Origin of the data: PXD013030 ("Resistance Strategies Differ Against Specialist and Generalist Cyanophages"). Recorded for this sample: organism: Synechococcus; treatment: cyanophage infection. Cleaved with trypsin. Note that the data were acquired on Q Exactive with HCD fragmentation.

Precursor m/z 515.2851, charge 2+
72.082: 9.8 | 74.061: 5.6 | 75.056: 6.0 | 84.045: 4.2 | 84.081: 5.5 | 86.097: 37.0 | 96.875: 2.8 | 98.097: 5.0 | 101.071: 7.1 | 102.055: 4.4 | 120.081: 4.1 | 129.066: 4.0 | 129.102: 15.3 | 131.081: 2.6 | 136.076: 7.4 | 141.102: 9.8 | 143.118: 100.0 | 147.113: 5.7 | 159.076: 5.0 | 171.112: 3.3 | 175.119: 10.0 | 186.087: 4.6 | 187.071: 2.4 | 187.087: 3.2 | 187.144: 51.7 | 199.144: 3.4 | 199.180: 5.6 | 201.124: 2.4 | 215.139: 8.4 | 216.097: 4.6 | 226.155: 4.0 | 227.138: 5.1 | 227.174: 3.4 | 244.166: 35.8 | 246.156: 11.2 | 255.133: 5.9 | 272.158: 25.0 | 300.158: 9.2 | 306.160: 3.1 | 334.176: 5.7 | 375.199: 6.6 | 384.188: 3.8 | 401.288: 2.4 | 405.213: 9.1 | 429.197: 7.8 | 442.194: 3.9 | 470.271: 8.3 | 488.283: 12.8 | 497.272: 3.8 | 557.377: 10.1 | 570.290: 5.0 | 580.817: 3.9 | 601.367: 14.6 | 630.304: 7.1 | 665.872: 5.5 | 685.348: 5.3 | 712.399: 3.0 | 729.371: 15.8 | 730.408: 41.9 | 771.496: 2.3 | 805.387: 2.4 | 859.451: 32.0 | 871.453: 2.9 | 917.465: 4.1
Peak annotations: 84.05 immonium E-H2O | 86.10 immonium L/I | 102.06 immonium E | 143.12 a1 | 171.11 b1 | 175.12 y1 | 199.18 int LL-CO | 227.17 int LL | 246.16 y2 | 272.16 a2 | 300.16 b2 | 375.20 y3 | 429.20 b3 | 470.27 y4-H2O | 488.28 y4 | 601.37 y5 | 712.40 y6-H2O | 730.41 y6 | 859.45 y7
Call: [Carbamidomethyl]-IEELLEAR
Confidence: fairly confident
Lower-ranked matches: none
Modified residues: carbamidomethylation on the N-terminus | Chemical formula: C44H76N12O16 | Error: +5.3 ppm | Measured neutral mass: 1028.556 Da | Order not shown by the fragments: none